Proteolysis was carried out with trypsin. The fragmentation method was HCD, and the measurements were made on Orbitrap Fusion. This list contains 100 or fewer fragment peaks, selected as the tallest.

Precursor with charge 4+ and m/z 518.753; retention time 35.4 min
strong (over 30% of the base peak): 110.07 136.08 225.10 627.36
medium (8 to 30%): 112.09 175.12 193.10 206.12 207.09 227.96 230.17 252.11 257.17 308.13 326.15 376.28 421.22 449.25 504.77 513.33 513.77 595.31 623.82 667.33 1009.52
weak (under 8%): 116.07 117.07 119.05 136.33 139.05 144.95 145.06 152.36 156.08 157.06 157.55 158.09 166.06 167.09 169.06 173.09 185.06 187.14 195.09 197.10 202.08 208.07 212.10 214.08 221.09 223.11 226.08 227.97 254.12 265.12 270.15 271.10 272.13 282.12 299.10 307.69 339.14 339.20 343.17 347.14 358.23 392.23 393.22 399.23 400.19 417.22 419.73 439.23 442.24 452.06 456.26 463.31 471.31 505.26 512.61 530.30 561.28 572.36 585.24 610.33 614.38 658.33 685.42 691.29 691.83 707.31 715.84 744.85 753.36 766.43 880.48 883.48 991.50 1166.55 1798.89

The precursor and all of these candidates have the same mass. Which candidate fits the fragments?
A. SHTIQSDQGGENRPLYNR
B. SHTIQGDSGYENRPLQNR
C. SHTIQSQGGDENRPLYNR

(B)
Matched ions (b and y): 5 for A, 14 for B and 5 for C.

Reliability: 99%
Ions assigned: 175.12 (y1); 417.22 (y3); 530.30 (y4); 627.36 (y5); 392.23 (y6^2); 449.25 (y7^2); 513.77 (y8^2); 595.31 (y9^2); 623.82 (y10^2); 667.33 (y11^2); 753.36 (y13^2); 225.10 (b2); 326.15 (b3); 439.23 (b4); 158.09 (y1-17); 272.13 (y2-17); 400.19 (y3-17); 610.33 (y5-17); 766.43 (y6-17); 880.48 (y7-17); 1009.52 (y8-17); 504.77 (y8-18^2); 505.26 (y8-17^2); 658.33 (y11-18^2); 715.84 (y12-18^2); 744.85 (y13-17^2); 207.09 (b2-18); 308.13 (b3-18); 421.22 (b4-18); 197.10 (a2); 117.07 (internal SG-28); 145.06 (internal SG); 193.10 (internal GY-28); 221.09 (internal GY); 339.20 (internal PLQ); 110.07 (imm. H); 112.09 (imm. R-17); 136.08 (imm. Y)